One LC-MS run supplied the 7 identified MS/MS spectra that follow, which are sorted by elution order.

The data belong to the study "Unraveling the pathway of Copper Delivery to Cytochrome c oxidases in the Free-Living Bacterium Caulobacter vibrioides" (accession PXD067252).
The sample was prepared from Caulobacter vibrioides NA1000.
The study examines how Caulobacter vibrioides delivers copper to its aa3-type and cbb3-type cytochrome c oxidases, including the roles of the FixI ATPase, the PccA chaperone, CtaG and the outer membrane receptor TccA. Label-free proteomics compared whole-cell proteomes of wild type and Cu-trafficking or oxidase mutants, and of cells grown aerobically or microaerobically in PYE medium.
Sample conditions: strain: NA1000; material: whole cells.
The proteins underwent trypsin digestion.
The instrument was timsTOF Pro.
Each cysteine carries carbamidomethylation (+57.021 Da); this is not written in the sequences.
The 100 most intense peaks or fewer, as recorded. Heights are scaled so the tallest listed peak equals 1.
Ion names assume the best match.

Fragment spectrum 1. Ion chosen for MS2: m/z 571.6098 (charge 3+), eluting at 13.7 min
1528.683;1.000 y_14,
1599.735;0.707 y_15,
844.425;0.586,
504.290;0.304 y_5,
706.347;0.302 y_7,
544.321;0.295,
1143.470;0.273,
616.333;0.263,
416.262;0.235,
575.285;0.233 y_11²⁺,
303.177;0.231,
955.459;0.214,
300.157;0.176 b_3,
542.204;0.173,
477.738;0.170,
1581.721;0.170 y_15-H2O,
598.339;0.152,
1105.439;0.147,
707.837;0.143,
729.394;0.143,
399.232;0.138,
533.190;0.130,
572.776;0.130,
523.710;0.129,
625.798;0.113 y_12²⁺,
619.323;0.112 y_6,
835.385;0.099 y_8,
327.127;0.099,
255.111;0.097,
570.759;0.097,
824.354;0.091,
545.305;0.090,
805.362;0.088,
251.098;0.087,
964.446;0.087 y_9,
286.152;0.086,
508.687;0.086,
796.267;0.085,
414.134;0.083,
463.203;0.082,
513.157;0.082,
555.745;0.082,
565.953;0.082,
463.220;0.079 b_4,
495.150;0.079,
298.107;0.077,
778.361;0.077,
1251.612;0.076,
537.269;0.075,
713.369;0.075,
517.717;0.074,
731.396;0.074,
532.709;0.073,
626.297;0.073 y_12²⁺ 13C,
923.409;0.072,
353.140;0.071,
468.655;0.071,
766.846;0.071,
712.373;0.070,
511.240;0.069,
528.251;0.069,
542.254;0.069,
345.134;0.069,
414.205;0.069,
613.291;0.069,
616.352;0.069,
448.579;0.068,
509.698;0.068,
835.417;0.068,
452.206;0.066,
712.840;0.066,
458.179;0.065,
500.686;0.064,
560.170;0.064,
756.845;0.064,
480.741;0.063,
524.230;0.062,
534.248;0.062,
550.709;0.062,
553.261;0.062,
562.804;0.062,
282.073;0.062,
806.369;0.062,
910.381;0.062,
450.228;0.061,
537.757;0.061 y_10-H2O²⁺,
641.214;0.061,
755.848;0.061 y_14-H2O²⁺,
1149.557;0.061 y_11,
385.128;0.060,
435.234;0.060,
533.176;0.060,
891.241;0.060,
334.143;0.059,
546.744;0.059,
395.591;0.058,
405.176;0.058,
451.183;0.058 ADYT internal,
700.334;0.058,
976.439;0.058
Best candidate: IADYTGKEESDGSGRK, probability 99%
Backbone bonds with an ion: 10 of 15; Protein's organism: Caulobacter vibrioides; Observed mass: 1711.808 Da; Residues the ladder does not order: G6-K7, G12-K16

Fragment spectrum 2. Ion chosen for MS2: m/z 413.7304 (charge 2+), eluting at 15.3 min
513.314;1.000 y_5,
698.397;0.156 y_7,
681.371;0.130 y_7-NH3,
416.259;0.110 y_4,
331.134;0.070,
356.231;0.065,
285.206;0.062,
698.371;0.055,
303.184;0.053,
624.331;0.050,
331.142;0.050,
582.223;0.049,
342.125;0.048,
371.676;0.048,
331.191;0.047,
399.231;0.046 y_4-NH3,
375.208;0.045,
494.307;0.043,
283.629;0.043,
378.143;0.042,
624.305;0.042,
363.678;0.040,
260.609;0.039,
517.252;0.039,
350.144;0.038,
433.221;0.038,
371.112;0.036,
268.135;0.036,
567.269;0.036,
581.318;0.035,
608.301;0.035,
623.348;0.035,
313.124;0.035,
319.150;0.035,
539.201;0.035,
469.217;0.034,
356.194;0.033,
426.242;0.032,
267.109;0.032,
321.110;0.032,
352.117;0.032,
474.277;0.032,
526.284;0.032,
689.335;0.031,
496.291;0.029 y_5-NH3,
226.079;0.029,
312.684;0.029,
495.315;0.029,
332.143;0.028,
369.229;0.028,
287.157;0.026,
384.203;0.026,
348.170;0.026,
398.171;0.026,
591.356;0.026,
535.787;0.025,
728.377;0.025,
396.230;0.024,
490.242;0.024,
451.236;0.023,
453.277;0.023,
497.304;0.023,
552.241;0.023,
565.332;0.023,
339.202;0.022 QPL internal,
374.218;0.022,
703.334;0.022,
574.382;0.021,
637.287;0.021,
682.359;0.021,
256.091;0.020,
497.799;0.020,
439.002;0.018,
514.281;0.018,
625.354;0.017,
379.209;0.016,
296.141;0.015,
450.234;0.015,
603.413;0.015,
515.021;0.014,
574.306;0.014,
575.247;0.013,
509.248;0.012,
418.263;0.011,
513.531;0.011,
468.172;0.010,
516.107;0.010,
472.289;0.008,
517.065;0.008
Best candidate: GAGQPLAGR, probability 90%
Backbone bonds with an ion: 3 of 8; Protein's organism: Caulobacter vibrioides; Observed mass: 825.446 Da; Residues the ladder does not order: G1-A2, G3-Q4, L6-R9

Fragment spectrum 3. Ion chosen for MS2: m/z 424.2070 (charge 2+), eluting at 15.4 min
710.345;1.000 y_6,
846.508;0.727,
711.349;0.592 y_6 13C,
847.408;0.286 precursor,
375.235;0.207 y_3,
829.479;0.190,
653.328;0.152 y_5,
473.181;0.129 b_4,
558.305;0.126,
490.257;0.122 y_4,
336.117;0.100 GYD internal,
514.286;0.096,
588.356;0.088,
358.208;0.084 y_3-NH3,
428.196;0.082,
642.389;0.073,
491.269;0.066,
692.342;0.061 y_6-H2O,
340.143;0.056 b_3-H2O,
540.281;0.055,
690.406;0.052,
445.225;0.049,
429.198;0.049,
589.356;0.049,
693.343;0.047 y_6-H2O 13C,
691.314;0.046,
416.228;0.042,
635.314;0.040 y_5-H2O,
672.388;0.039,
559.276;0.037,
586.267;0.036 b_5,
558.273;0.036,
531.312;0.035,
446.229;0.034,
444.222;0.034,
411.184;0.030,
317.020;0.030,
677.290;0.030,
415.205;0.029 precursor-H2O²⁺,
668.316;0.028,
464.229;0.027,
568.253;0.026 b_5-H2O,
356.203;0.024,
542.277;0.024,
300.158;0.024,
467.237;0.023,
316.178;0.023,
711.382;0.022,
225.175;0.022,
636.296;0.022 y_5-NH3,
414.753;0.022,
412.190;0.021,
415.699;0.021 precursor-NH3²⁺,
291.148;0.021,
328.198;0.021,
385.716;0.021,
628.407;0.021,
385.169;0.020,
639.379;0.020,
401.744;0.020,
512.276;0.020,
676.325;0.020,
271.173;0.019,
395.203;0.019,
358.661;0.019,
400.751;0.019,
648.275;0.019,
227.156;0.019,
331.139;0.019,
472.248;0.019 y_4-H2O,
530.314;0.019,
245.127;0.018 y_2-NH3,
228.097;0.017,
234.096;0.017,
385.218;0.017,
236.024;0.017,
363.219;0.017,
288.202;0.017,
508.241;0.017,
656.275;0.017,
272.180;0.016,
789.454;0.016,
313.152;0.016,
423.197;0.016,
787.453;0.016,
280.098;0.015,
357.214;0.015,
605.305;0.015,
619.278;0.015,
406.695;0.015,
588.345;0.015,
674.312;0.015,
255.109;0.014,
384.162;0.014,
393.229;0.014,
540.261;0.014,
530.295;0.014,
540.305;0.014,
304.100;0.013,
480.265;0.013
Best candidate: HGYDLSR, probability 99%
Backbone bonds with an ion: 5 of 6; Protein's organism: Caulobacter vibrioides; Observed mass: 846.399 Da; Residues the ladder does not order: S6-R7

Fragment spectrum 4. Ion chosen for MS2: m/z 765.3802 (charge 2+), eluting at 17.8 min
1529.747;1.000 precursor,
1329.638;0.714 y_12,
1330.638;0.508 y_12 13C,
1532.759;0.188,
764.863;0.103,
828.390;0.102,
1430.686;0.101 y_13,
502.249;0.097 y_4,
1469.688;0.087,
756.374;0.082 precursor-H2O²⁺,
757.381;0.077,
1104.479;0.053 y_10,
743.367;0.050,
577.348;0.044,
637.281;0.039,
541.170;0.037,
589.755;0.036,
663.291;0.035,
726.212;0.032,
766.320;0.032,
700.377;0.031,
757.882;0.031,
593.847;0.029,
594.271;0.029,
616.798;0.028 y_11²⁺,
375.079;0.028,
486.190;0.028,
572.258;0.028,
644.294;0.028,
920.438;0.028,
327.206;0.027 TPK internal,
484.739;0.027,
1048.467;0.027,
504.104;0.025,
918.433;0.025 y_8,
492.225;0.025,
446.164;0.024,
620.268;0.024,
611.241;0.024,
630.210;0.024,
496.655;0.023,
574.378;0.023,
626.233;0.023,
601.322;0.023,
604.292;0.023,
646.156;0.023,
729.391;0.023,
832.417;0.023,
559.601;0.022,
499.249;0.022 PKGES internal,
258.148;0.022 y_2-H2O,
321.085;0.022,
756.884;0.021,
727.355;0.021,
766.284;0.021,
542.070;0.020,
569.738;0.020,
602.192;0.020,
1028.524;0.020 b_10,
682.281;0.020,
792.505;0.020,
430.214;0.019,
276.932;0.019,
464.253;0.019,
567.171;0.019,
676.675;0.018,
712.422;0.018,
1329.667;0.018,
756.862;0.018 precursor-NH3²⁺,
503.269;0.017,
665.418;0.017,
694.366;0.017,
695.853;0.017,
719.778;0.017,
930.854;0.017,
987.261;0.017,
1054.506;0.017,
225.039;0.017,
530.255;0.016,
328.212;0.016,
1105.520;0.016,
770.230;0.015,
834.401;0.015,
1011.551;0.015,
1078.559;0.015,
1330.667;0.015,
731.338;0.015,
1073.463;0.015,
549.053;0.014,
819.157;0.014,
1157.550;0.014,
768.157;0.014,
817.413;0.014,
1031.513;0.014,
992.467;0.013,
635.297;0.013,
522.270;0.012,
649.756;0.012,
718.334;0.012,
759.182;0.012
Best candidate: VTPKGESPMTPEEK, probability 90%
Backbone bonds with an ion: 6 of 13; Protein's organism: Caulobacter vibrioides; Observed mass: 1528.746 Da; Residues the ladder does not order: G5-E6, S7-T10, P11-K14

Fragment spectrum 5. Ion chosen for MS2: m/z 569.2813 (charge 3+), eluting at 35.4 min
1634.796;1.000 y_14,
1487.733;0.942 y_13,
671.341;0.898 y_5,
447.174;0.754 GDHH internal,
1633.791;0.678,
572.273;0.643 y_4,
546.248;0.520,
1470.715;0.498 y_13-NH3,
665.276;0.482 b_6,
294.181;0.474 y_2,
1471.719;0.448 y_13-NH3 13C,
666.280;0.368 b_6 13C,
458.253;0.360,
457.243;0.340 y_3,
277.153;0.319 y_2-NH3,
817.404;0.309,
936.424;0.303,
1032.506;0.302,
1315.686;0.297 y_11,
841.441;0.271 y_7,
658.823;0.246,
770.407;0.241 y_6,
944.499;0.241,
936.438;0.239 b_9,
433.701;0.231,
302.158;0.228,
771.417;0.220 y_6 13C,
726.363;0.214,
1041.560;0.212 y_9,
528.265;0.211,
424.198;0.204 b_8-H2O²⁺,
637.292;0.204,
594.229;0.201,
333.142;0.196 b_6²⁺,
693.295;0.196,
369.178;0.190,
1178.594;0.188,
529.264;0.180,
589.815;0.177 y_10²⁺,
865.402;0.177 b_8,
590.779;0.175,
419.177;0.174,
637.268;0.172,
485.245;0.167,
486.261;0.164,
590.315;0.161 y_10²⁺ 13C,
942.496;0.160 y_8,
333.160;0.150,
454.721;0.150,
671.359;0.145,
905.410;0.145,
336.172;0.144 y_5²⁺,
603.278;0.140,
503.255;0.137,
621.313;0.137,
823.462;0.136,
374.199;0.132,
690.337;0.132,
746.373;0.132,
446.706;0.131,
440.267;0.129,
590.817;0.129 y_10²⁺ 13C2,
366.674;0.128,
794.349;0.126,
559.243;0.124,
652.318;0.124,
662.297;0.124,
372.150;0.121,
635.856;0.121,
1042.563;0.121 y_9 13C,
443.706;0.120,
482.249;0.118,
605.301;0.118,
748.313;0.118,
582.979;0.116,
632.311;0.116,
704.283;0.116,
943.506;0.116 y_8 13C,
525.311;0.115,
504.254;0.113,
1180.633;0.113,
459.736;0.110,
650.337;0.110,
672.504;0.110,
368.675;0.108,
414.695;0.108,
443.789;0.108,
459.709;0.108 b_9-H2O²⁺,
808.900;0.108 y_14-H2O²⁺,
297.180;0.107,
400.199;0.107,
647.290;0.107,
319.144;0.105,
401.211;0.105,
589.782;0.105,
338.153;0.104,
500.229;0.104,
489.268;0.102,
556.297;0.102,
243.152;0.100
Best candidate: AFGDHHVTAVVDYFK, probability 99%
Backbone bonds with an ion: 12 of 14; Protein's organism: Caulobacter vibrioides; Observed mass: 1704.822 Da; Residues the ladder does not order: G3-D4, F14-K15

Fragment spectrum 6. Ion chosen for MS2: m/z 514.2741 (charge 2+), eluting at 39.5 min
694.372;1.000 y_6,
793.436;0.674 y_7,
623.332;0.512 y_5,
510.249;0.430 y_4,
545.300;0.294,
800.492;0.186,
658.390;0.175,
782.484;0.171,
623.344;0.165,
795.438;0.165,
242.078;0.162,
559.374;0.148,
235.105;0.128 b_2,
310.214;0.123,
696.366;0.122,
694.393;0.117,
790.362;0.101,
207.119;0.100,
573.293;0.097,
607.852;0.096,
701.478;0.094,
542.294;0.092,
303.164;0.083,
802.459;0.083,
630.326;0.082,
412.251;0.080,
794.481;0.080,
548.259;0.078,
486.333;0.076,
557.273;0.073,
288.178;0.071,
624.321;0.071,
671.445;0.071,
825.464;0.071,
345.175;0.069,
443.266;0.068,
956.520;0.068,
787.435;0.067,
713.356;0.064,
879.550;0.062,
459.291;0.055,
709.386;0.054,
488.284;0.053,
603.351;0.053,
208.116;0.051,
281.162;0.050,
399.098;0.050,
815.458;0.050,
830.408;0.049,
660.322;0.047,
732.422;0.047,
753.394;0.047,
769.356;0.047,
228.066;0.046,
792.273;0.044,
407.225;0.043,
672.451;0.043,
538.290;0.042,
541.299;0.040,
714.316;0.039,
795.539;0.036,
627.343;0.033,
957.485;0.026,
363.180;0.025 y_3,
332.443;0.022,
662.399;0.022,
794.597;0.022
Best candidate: AYVALFGMR, probability 99%
Backbone bonds with an ion: 5 of 8; Protein's organism: Caulobacter vibrioides; Observed mass: 1026.534 Da; Residues the ladder does not order: A1-Y2, G7-R9

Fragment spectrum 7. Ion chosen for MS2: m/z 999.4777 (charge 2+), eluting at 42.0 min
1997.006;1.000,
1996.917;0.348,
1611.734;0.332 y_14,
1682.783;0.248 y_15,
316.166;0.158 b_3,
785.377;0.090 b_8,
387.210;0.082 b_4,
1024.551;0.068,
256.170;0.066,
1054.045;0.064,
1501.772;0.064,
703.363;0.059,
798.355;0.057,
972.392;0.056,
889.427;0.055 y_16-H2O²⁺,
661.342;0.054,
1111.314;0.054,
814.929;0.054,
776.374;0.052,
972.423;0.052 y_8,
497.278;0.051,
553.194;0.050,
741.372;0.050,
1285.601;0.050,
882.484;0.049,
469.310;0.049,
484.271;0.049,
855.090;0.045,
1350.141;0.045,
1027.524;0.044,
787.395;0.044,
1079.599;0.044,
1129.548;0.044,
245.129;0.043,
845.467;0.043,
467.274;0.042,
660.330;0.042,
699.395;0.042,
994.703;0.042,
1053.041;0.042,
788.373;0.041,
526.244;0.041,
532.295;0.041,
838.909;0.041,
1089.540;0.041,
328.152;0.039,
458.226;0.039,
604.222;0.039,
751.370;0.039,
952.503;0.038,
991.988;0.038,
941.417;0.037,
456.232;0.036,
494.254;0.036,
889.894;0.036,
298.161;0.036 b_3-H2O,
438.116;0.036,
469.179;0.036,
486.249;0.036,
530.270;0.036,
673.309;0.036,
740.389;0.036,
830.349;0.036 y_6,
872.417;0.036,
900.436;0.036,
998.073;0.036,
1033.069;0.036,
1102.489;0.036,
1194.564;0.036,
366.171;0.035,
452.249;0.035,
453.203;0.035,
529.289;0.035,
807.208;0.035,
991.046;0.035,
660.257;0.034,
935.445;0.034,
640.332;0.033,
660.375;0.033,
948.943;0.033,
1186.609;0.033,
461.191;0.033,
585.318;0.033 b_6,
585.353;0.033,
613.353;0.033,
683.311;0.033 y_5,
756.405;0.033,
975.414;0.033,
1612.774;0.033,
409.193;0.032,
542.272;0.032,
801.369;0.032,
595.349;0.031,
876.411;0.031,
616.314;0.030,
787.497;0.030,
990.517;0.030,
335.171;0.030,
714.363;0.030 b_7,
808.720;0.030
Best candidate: AMLAPTEALQAAM[Oxidation]FEEMK, probability 85%
Backbone bonds with an ion: 8 of 17; Protein's organism: Caulobacter vibrioides; Observed mass: 1996.941 Da; Residues the ladder does not order: A1-L3, P5-T6, L9-Q10, F14-K18